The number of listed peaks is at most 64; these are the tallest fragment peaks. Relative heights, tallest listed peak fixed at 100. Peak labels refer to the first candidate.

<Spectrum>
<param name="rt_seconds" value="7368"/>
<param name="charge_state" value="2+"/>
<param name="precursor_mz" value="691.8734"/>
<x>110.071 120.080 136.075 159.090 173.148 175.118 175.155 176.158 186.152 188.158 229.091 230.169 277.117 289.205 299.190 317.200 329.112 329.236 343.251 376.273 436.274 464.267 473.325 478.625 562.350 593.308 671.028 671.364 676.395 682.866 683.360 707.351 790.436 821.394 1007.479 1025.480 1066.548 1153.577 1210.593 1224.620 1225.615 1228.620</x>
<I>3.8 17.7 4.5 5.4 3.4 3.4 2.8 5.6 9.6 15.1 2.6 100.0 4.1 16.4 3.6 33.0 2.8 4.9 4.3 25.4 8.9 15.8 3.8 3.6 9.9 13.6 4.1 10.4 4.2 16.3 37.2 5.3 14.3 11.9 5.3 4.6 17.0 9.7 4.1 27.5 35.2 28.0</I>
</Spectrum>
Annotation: Imm-F 120.080, Imm-W 159.090, internal-NN 229.091, intact tag 230.169, internal-FE 277.117, a1 289.205, b1 317.200, y1 376.273, a2 436.274, b2 464.267, y2 562.350, b3 593.308, y3 676.395, parent-H2O^2 682.866, parent-NH3^2 683.360, b4 707.351, y4 790.436, b5 821.394, b6 1007.479, y6 1066.548
Leading candidate: [TMT6plex]-SFENNWK[TMT6plex]
P(correct): 0.99
Could also be: none found
Modified residues: a TMT 6/10/11-plex tag on the N-terminus and a TMT 6/10/11-plex tag on K7; Chemical formula: C58[13C]8H97N13[15N]2O17; Precursor mass error: -5.3 ppm; Matched intensity: 65%; Cleavages seen: 6 of 6; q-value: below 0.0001; Precursor neutral mass: 1381.732 Da

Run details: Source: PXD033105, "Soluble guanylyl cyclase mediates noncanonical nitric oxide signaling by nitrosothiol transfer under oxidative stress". The study's record names Mus musculus and Rattus norvegicus. Protease for the digest: trypsin. The instrument was Q Exactive HF.